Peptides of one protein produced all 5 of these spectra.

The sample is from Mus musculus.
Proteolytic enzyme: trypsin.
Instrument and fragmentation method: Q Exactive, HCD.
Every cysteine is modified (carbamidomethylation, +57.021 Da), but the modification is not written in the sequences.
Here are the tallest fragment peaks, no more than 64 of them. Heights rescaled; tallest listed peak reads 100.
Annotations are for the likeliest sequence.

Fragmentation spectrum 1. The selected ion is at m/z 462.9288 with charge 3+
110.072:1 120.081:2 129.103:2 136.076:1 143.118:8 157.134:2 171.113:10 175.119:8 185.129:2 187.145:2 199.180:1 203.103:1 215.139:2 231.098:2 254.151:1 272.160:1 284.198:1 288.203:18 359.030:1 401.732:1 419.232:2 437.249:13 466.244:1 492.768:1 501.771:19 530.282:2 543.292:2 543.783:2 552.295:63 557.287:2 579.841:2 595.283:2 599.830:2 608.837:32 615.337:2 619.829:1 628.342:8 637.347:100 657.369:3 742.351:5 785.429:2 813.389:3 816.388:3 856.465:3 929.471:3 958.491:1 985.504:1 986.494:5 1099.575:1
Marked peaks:
* 175.119 = y1 +R
* 288.203 = y2 +L
* 401.732 = y6(2+)
* 437.249 = y7(2+) +A
* 501.771 = y8(2+) +E
* 552.295 = y9(2+) +T
* 608.837 = y10(2+) +L
* 637.347 = y11(2+) +G
* 171.113 = b2 +LG
* 284.198 = b3 +L
* 1099.575 = b10
* 657.369 = y5-17
* 785.429 = y6-17
* 856.465 = y7-17
* 985.504 = y8-17
* 492.768 = y8-18(2+)
* 543.292 = y9-18(2+)
* 543.783 = y9-17(2+)
* 599.830 = y10-18(2+)
* 628.342 = y11-18(2+)
* 143.118 = a2
* 187.145 = int LT-28
* 203.103 = int TE-28
* 215.139 = int LT
* 231.098 = int TE
* 254.151 = int GLT-18
* 272.160 = int GLT
Best match: LGLTEAQTRELR (0.99)

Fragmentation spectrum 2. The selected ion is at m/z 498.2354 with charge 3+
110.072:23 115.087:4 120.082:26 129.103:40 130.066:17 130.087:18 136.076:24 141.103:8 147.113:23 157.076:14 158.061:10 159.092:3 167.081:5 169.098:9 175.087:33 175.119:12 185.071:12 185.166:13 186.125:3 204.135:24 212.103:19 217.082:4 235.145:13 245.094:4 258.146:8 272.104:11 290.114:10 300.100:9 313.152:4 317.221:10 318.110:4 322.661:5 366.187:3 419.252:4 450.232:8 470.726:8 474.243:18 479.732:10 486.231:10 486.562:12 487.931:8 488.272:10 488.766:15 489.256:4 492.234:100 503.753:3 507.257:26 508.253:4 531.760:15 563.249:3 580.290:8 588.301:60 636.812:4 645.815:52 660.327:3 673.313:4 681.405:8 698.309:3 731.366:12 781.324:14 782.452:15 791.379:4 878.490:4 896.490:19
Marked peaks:
* 175.119 = y1 +R
* 450.232 = y4 +TSS
* 507.257 = y5 +G
* 322.661 = y6(2+) +H
* 791.379 = y7 +F
* 474.243 = y8(2+) +R
* 531.760 = y9(2+) +D
* 588.301 = y10(2+) +L
* 645.815 = y11(2+) +D
* 318.110 = b2 +W(+15.99)D
* 636.812 = y11-18(2+)
* 300.100 = b2-18
* 175.087 = a1
* 290.114 = a2
* 492.234 = p-18(3+)
* 110.072 = imm. H
* 120.082 = imm. F
* 159.092 = imm. W
Best match: W(+15.99)DLDRFHGTSSR (0.90)

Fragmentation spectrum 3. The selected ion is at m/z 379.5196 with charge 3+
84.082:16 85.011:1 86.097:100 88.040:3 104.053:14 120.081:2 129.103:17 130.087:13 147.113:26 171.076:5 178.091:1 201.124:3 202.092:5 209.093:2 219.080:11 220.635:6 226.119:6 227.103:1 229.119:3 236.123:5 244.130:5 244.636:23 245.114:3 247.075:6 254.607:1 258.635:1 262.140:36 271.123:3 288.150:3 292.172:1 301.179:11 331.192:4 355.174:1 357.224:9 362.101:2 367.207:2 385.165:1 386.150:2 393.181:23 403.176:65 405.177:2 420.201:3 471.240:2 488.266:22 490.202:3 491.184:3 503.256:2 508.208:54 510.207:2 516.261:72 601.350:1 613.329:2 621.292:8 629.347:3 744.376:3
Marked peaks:
* 147.113 = y1 +K
* 262.140 = y2 +D
* 393.181 = y3 +M
* 508.208 = y4 +N(+0.98)
* 254.607 = y4(2+)
* 621.292 = y5 +L
* 503.256 = y8(2+) +RDI
* 288.150 = b2 +MR
* 403.176 = b3 +D
* 202.092 = b3(2+)
* 516.261 = b4 +I
* 258.635 = b4(2+)
* 629.347 = b5 +L
* 744.376 = b6 +N(+0.98)
* 129.103 = y1-18
* 130.087 = y1-17
* 244.130 = y2-18
* 245.114 = y2-17
* 490.202 = y4-18
* 491.184 = y4-17
* 271.123 = b2-17
* 385.165 = b3-18
* 386.150 = b3-17
* 488.266 = a4
* 601.350 = a5
* 201.124 = int DI-28
* 219.080 = int N(+0.98)M-28
* 229.119 = int DI
* 247.075 = int N(+0.98)M
* 362.101 = int N(+0.98)MD
* 84.082 = imm. K-17
* 86.097 = imm. L/I
* 88.040 = imm. D
* 104.053 = imm. M
Best match: MRDILN(+0.98)MDK (0.99)

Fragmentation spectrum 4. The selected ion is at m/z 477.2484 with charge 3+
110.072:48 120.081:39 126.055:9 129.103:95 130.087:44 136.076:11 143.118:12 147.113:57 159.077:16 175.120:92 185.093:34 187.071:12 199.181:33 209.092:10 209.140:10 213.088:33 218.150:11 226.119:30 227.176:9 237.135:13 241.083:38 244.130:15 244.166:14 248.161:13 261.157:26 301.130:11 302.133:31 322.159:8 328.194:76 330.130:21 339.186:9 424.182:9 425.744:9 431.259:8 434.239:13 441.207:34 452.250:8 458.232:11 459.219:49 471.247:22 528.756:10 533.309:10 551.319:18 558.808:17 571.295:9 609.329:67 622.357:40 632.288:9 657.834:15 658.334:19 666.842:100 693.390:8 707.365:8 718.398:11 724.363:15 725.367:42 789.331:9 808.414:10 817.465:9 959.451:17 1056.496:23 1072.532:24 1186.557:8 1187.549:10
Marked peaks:
* 147.113 = y1 +K
* 261.157 = y2 +N
* 431.259 = y4 +GL
* 558.808 = y10(2+)
* 609.329 = y11(2+) +T
* 666.842 = y12(2+) +D
* 213.088 = b2 +PD
* 1056.496 = b10
* 528.756 = b10(2+)
* 129.103 = y1-18
* 130.087 = y1-17
* 244.130 = y2-17
* 328.194 = y6-18(2+)
* 657.834 = y12-18(2+)
* 658.334 = y12-17(2+)
* 185.093 = a2
* 471.247 = p-18(3+)
Best match: PDTTARDELGLNK (0.99)

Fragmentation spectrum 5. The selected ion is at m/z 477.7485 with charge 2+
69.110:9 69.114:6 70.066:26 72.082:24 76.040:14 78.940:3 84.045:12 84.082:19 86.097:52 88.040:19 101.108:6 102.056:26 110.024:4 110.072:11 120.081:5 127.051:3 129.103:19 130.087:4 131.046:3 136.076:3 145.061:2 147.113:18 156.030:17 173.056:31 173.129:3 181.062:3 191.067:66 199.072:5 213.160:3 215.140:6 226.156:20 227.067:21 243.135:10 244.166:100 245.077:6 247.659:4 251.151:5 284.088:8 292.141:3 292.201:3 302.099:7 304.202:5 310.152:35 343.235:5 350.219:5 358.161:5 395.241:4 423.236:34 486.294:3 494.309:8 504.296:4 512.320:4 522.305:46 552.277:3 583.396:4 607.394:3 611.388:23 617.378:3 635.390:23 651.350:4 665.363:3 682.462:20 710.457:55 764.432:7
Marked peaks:
* 76.040 = y1 +G
* 191.067 = y2 +D
* 310.152 = b3 +TAH
* 423.236 = b4 +I
* 522.305 = b5 +V
* 635.390 = b6 +L
* 764.432 = b7 +E
* 173.056 = y2-18
* 302.099 = y3-18
* 292.141 = b3-18
* 504.296 = b5-18
* 617.378 = b6-18
* 395.241 = a4
* 494.309 = a5
* 607.394 = a6
* 350.219 = int HIV
* 358.161 = int LED
* 72.082 = imm. V
* 84.045 = imm. E-18
* 86.097 = imm. L/I
* 88.040 = imm. D
* 102.056 = imm. E
* 110.072 = imm. H
Best match: TAHIVLEDG (0.99)

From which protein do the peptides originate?
Carbamoyl-phosphate synthase [ammonia], mitochondrial (Cps1, Q8C196).

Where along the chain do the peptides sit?
TAHIVLEDG (45-53), PDTTARDELGLNK (107-119), WDLDRFHGTSSR (776-787), MRDILNMDK (881-889), LGLTEAQTRELR (921-932).

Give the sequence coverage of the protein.
Sequence coverage is 4% (55 of 1500 residues).